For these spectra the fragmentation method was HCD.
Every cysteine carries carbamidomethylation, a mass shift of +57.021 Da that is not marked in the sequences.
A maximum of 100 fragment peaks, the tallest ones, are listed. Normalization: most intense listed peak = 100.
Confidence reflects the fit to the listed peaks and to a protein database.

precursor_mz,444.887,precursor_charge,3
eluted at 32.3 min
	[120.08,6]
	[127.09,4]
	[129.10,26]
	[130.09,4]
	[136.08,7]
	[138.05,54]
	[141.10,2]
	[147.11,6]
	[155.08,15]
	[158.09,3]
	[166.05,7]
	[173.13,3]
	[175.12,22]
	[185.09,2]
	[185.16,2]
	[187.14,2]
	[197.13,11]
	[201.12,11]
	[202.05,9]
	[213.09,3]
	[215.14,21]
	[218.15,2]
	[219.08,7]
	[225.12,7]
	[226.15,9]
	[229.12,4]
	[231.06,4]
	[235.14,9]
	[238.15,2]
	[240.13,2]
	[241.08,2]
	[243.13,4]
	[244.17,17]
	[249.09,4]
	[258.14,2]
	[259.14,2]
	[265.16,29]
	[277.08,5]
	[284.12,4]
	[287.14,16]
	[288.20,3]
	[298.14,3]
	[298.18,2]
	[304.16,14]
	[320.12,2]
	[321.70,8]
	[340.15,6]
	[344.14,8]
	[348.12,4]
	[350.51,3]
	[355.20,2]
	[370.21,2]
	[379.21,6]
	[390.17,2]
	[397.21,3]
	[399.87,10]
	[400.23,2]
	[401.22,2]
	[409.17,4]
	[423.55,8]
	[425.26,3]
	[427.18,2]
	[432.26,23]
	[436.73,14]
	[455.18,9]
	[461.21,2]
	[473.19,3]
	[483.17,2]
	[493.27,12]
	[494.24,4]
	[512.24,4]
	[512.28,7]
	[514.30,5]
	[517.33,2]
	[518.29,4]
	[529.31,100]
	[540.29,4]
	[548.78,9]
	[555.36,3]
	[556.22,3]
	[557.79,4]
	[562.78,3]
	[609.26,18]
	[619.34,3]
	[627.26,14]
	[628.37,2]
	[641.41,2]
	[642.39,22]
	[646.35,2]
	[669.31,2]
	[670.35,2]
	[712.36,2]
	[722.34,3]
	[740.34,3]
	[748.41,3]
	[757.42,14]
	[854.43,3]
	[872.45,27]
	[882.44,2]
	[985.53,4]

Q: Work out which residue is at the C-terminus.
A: Arginine, i.e. R.

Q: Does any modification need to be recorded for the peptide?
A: Yes, it carries oxidation on M2.

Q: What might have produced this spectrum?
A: AM[Oxidation]ELDDLPKER
Reliability: high, 99%
Other possibilities: none in contention

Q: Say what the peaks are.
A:
b2-64	155.08
y1-17	158.09
y1	175.12
LD-28 internal	201.12
EL-28 internal	215.14
b2	219.08
EL-18 internal	225.12
PK internal	226.15
LD internal	229.12
DD internal	231.06
KE-18 internal	240.13
EL internal	243.13
M[Oxidation]E-28 internal	249.09
KE internal	258.14
y4^2+	265.16
M[Oxidation]E internal	277.08
b3-64	284.12
y2	304.16
a3	320.12
y5^2+	321.70
LDD internal	344.14
b3	348.12
PKE internal	355.20
y6-18^2+	370.21
y6^2+	379.21
M[Oxidation]EL internal	390.17
b4-64	397.21
precursor-64^3+	423.55
y3	432.26
y7^2+	436.73
b4	461.21
ELDD internal	473.19
y8^2+	493.27
b5-64	512.24
y4-17	512.28
y4	529.31
y9-18^2+	548.78
y9^2+	557.79
b6-64	627.26
y5	642.39
b7-64	740.34
y6	757.42
y7-18	854.43
y7	872.45
y8	985.53